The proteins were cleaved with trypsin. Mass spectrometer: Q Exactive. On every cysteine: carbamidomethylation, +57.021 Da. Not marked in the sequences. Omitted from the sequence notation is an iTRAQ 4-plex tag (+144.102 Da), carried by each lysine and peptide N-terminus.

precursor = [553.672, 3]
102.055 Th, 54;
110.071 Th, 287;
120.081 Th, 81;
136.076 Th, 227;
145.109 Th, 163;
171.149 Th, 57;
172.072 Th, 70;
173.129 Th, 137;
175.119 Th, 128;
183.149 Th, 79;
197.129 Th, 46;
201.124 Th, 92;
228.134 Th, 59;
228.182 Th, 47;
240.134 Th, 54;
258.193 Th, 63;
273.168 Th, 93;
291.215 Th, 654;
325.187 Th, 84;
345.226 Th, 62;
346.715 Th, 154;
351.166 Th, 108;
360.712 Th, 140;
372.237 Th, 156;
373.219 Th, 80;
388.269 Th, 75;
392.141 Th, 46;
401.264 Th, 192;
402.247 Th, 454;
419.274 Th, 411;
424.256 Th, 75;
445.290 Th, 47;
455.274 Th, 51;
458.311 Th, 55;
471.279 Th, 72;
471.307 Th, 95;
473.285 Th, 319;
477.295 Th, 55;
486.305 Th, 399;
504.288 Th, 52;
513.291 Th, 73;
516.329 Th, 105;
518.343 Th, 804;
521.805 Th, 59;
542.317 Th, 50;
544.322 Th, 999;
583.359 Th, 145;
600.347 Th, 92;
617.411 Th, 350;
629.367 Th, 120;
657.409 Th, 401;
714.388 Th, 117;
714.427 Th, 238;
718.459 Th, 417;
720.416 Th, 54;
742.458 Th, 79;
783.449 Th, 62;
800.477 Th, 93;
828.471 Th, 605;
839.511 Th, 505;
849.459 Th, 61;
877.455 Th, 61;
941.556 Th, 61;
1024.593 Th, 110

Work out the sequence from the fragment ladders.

The precursor is at m/z 553.672, its charge is 3+, and its neutral mass is 1657.994 Da.

y series | from C-terminus | start H2O + H+ (19.018):
y1 291.215: +272.197 = K(+144.10)
y2 419.274: +128.059 = Q
y3 518.343: +99.069 = V
y4 617.411: +99.068 = V
y5 718.459: +101.048 = T
From the end of the y ladder to the whole peptide (MH+): 940.54 = residues left unassigned

b ions read from the N-terminal end; the starting point is a proton (1.007):
b1 258.193: +257.186 = L/I with the terminal +144.10
b2 345.226: +87.033 = S
b3 473.285: +128.059 = Q
b4 544.322: +71.037 = A
b5 657.409: +113.087 = L/I
b6 714.427: +57.018 = G
b7 828.471: +114.044 = N
b8 941.556: +113.085 = L/I

Matched to LSQALGNITVVQK, 1657.997 Da calc. Telling L from I takes more than these masses.

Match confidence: firm, 99%
Peak labels: 291.215 -> y_1, 419.274 -> y_2, 518.343 -> y_3, 617.411 -> y_4, 718.459 -> y_5, 258.193 -> b_1, 345.226 -> b_2, 473.285 -> b_3, 544.322 -> b_4, 657.409 -> b_5, 714.427 -> b_6, 828.471 -> b_7, 941.556 -> b_8, 401.264 -> y_2-H2O, 402.247 -> y_2-NH3, 455.274 -> b_3-H2O, 1024.593 -> b_9-H2O, 445.290 -> a_3, 516.329 -> a_4, 800.477 -> a_7, 172.072 -> int. GN, 173.129 -> int. TV-CO, 201.124 -> int. TV, 228.134 -> int. NI, 145.109 -> whole tag